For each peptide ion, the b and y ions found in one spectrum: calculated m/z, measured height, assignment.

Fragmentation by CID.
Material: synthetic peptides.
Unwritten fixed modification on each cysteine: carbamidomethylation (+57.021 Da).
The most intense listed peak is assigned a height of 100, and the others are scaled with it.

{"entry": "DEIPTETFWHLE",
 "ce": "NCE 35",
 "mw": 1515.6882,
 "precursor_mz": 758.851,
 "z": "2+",
 "m_z": [1369.6423, 1272.6259, 1256.5582, 1159.5419, 1119.4993, 1062.4891, 961.4414, 933.4200, 832.3988, 786.3516, 731.3511, 701.3379, 685.3248, 685.3039, 636.8166, 628.7828, 584.2827, 580.2745, 556.2613, 455.2137, 398.2034, 358.1609, 261.1445, 245.0768],
 "intensity": [1, 2, 2, 100, 4, 3, 4, 5, 11, 5, 11, 1, 8, 8, 24, 1, 7, 93, 1, 1, 5, 16, 1, 15],
 "ion": ["b11", "y10", "b10", "y9", "b9", "y8", "y7", "b8", "y6", "b7", "y5", "y11++", "b11++", "b6", "y10++", "b10++", "y4", "y9++", "b5", "b4", "y3", "b3", "y2", "b2"]}

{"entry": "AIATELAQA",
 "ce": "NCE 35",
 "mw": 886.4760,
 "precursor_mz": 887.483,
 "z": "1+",
 "m_z": [816.4462, 798.4356, 703.3621, 670.3770, 632.3250, 599.3399, 531.2773, 486.2558, 402.2347, 357.2133, 289.1506, 256.1656],
 "intensity": [1, 100, 8, 77, 7, 38, 2, 19, 3, 1, 1, 1],
 "ion": ["y8", "b8", "y7", "b7", "y6", "b6", "y5", "b5", "y4", "b4", "y3", "b3"]}

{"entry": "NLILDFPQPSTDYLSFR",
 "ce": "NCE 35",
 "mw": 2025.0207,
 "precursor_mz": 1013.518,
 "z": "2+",
 "m_z": [1851.9164, 1798.9010, 1704.8479, 1685.8170, 1617.8159, 1572.7329, 1504.7318, 1457.7059, 1341.6685, 1310.6376, 1226.6416, 1213.5848, 1125.5939, 1085.5262, 1038.5619, 988.4734, 941.5091, 901.4414, 843.4121, 813.4505, 800.3937, 786.8701, 729.3566, 716.3978, 685.3668, 655.8224, 607.2960, 569.3293, 522.3035, 454.3024, 409.2194, 341.2183, 322.1874],
 "intensity": [1, 1, 1, 10, 3, 13, 1, 15, 2, 100, 1, 4, 1, 55, 1, 2, 13, 5, 8, 2, 3, 1, 8, 21, 6, 3, 1, 6, 3, 3, 5, 9, 1],
 "ion": ["b16", "y15", "b15", "y14", "b14", "y13", "b13", "y12", "b12", "y11", "b11", "y10", "b10", "y9", "b9", "y8", "b8", "y7", "y14++", "b7", "y6", "y13++", "y12++", "b6", "y5", "y11++", "y10++", "b5", "y4", "b4", "y3", "b3", "y2"]}

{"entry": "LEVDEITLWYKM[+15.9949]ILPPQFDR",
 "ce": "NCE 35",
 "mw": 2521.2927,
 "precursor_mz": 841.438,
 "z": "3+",
 "m_z": [1763.9288, 1650.8447, 1537.7607, 1423.7402, 1390.7253, 1262.6304, 1260.6769, 1132.5819, 1117.0844, 1099.5670, 1043.5500, 985.5466, 979.5208, 969.0213, 930.9944, 913.4877, 912.4793, 872.4625, 861.9554, 825.9260, 805.4134, 800.4036, 769.3840, 759.3784, 712.3738, 699.3560, 662.3256, 630.8421, 586.2719, 565.2729, 493.2769, 457.2293, 437.2143, 380.1928, 342.2024, 331.6665, 290.1459, 283.1401, 243.1339],
 "intensity": [4, 1, 1, 1, 3, 2, 1, 3, 1, 3, 1, 3, 1, 4, 1, 5, 8, 14, 3, 13, 9, 2, 22, 100, 8, 3, 7, 3, 2, 1, 1, 1, 3, 12, 1, 1, 1, 1, 1],
 "ion": ["b14", "b13", "b12", "y11", "b11", "b10", "y10", "y9", "b18++", "b9", "b17++", "y8", "b16++", "y15++", "b15++", "b8", "y14++", "y7", "y13++", "b13++", "y12++", "b7", "b12++", "y6", "y11++", "b6", "y5", "y10++", "b5", "y4", "y8++", "b4", "y3", "y6++", "b3", "y5++", "y2", "y4++", "b2"]}

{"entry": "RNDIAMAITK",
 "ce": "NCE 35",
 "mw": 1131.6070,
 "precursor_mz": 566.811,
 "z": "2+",
 "m_z": [986.5088, 976.5132, 885.4611, 862.4703, 772.3770, 747.4433, 701.3399, 634.3593, 570.2994, 499.2623, 493.7580, 443.2342, 432.2816, 386.6922, 386.1783, 374.2253, 361.2445, 351.1736, 285.6534, 282.1647, 271.1513, 248.1605],
 "intensity": [32, 4, 100, 3, 62, 21, 26, 4, 3, 7, 30, 3, 8, 33, 33, 1, 8, 3, 1, 1, 2, 36],
 "ion": ["b9", "y9", "b8", "y8", "b7", "y7", "b6", "y6", "b5", "b4", "b9++", "b8++", "y4", "b7++", "b3", "y7++", "y3", "b6++", "b5++", "y5++", "b2", "y2"]}

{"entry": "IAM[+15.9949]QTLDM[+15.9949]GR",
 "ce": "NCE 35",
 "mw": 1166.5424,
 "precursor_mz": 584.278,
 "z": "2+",
 "m_z": [1054.4656, 993.4380, 983.4285, 936.4165, 836.3931, 789.3811, 708.3345, 674.3542, 607.2868, 561.2701, 527.7365, 494.2028, 492.2179, 460.2224, 418.7002, 379.1758, 354.6709, 332.1638, 304.1471, 232.1404, 185.1284, 175.1190],
 "intensity": [3, 2, 9, 5, 31, 8, 41, 12, 36, 14, 33, 43, 100, 18, 1, 17, 1, 12, 1, 6, 2, 1],
 "ion": ["y9", "b9", "y8", "b8", "y7", "b7", "y6", "b6", "y5", "b5", "y9++", "y4", "y8++", "b4", "y7++", "y3", "y6++", "b3", "y5++", "y2", "b2", "y1"]}

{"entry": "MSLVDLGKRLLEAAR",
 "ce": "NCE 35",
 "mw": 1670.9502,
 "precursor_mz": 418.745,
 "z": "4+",
 "m_z": [828.5050, 749.4265, 727.4461, 716.3647, 678.3894, 672.4039, 670.9041, 659.3433, 621.3699, 563.8564, 559.3198, 546.2592, 507.3144, 500.7841, 485.2998, 478.8036, 476.2744, 452.5954, 446.2358, 431.2323, 371.8865, 338.5453, 334.1918, 332.1638, 319.5382, 317.1932, 280.1635, 246.1561, 223.6215, 219.0798, 175.1190, 159.1002, 123.5817],
 "intensity": [1, 1, 1, 1, 1, 19, 100, 1, 52, 17, 6, 37, 41, 3, 15, 4, 1, 2, 8, 4, 2, 10, 2, 8, 1, 7, 1, 1, 1, 61, 3, 1, 1],
 "ion": ["y7", "b14++", "y13++", "b7", "b12++", "y6", "y12++", "b6", "y11++", "y10++", "y5", "b5", "y9++", "b9++", "y13+++", "y8++", "b13+++", "b12+++", "y4", "b4", "b10+++", "y9+++", "b9+++", "b3", "y8+++", "y3", "y5++", "y2", "y4++", "b2", "y1", "y3++", "y2++"]}

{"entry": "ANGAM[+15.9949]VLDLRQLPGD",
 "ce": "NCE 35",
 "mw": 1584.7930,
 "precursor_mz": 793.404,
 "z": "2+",
 "m_z": [1400.7202, 1298.6885, 1272.6616, 1185.6045, 1125.6262, 1057.5459, 1026.5579, 913.4738, 901.4448, 798.4468, 726.8850, 700.8638, 698.3743, 685.3628, 673.3338, 672.3530, 649.8479, 636.8345, 593.3058, 563.3168, 560.2497, 529.2766, 529.2617, 461.1813, 401.2031, 399.7271, 314.1459, 288.1190, 243.1088],
 "intensity": [1, 100, 3, 6, 5, 6, 11, 16, 4, 3, 32, 3, 9, 12, 3, 2, 9, 4, 5, 1, 2, 2, 2, 2, 4, 1, 1, 36, 1],
 "ion": ["y13", "b12", "y11", "b11", "y10", "b10", "y9", "y8", "b9", "y7", "b14++", "y13++", "b13++", "y6", "b7", "y12++", "b12++", "y11++", "b11++", "y10++", "b6", "b10++", "y5", "b5", "y4", "y7++", "b4", "y3", "b3"]}

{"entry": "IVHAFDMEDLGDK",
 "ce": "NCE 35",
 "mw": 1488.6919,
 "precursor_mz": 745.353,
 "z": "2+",
 "m_z": [1376.6151, 1343.5936, 1277.5466, 1228.5667, 1171.5452, 1140.4878, 1069.4507, 1058.4612, 943.4342, 922.3823, 814.3916, 807.3553, 688.8112, 683.3511, 676.3148, 672.3005, 639.2770, 586.2762, 568.3242, 547.2722, 529.7342, 472.2207, 432.2453, 421.2558, 404.1813, 350.2187, 342.1792, 319.1612, 262.1397, 213.1598],
 "intensity": [1, 2, 5, 1, 2, 24, 27, 8, 5, 10, 1, 7, 8, 5, 2, 1, 100, 1, 4, 2, 1, 1, 8, 5, 1, 9, 1, 2, 1, 1],
 "ion": ["y12", "b12", "y11", "b11", "b10", "y10", "y9", "b9", "b8", "y8", "b7", "y7", "y12++", "b6", "y6", "b12++", "y11++", "b10++", "b5", "y5", "b9++", "b8++", "y4", "b4", "y7++", "b3", "b6++", "y3", "y2", "b2"]}